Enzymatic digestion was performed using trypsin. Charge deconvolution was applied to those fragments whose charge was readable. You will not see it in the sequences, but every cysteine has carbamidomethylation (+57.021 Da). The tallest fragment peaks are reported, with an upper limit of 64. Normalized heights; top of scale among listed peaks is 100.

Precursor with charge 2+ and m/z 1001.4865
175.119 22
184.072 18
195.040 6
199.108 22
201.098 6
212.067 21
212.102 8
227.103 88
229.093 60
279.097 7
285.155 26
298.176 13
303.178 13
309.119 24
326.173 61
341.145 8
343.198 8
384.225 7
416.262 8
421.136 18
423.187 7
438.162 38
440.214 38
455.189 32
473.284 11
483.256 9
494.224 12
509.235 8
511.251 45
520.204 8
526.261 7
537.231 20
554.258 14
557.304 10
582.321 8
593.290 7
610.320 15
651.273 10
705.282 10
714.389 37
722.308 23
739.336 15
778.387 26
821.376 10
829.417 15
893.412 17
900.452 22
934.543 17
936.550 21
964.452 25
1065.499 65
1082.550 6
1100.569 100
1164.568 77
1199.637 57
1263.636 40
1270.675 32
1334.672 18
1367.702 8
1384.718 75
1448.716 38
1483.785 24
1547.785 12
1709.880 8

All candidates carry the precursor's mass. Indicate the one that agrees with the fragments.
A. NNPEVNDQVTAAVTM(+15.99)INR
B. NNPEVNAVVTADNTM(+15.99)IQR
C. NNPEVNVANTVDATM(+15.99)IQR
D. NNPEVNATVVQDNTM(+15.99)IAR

B, namely NNPEVNAVVTADNTM(+15.99)IQR.

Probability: 0.99
Marked peaks: 1100.569: y10-CH4SO; 227.103: int(PE); 1164.568: y10; 1384.718: y13-CH4SO; 1065.499: y9; 326.173: int(PEV); 229.093: b2; 1199.637: y11-CH4SO; 511.251: int(PEVNA); 1263.636: y11; 440.214: int(NPEV); 1448.716: y13; 438.162: b4-NH3; 714.389: y6-CH4SO; 1270.675: y12-CH4SO; 455.189: b4; 778.387: y6; 285.155: int(VNA); 964.452: y8; 309.119: b3-NH3; 1483.785: y14-CH4SO; 722.308: b7-NH3; 900.452: y8-CH4SO; 175.119: y1; 199.108: int(PE-CO); 212.067: b2-NH3; 537.231: b5-NH3; 1334.672: y12; 893.412: y7; 829.417: y7-CH4SO; 610.320: int(PEVNAV); 739.336: b7; 554.258: b5; 303.178: y2; 1547.785: y14; 821.376: b8-NH3; 651.273: b6-NH3; 341.145: int(NPE); 416.262: y3; 1709.880: y16-CH4SO; 212.102: int(NP); 526.261: a5; 384.225: int(VNAV); 201.098: a2